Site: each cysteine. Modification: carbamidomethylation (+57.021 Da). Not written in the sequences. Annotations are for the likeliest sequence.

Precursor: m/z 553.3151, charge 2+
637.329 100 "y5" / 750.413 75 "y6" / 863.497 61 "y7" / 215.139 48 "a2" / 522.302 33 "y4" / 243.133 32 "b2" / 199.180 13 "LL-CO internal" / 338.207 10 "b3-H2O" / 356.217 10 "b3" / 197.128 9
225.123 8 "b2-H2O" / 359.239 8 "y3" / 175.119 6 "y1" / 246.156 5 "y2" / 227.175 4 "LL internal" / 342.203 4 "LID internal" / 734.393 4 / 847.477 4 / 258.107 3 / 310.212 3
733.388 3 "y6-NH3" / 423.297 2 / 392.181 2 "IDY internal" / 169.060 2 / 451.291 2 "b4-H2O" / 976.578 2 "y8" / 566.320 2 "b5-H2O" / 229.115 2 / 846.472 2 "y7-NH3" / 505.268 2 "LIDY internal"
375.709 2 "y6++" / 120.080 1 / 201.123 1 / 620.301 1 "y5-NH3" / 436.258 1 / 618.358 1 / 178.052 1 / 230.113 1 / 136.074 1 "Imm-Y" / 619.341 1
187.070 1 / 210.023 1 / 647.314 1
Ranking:
1. ELLIDYLAR (high)
Mods: none | Chemical formula: C51H84N12O15 | Monoisotopic mass: 1104.6179 Da | Backbone bonds with an ion: 8 of 8 | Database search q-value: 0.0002 | Precursor neutral mass: 1104.616 Da | Residues the ladder does not order: none

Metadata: The proteins had been digested by trypsin. Which instrument and fragmentation? LTQ Orbitrap Elite and HCD.